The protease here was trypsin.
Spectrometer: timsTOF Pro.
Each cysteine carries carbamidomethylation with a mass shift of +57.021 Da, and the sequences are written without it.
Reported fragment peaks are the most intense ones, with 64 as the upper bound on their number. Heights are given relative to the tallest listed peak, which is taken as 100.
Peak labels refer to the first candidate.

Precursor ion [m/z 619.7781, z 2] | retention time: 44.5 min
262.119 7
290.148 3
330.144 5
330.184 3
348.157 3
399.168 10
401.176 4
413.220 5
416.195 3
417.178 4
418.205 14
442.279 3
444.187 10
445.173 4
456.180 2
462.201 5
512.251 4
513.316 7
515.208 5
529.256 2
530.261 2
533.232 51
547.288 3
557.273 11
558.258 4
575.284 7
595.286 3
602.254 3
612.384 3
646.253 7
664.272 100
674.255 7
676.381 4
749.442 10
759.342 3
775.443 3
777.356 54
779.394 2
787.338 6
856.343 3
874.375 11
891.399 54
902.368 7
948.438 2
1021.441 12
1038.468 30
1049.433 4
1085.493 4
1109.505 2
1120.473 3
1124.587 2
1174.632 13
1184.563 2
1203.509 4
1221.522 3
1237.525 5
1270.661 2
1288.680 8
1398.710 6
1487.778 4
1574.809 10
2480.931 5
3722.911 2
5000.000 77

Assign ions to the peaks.
290.15 = y_2 +DR, 418.21 = y_3 +Q, 533.23 = y_4 +D, 664.27 = y_5 +M, 777.36 = y_6 +L, 891.40 = y_7 +N, 1038.47 = y_8 +F, 1109.51 = y_9 +A, 348.16 = b_3 +EAF, 462.20 = b_4 +N, 575.28 = b_5 +L, 401.18 = y_3-NH3, 759.34 = y_6-H2O, 874.38 = y_7-NH3, 1021.44 = y_8-NH3, 330.14 = b_3-H2O, 444.19 = b_4-H2O, 445.17 = b_4-NH3, 557.27 = b_5-H2O, 558.26 = b_5-NH3, 547.29 = a_5, 262.12 = int. FN

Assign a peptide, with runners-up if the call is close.
EAFNLMDQDR
Chance of being right: 99%

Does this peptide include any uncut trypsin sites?
No site was missed.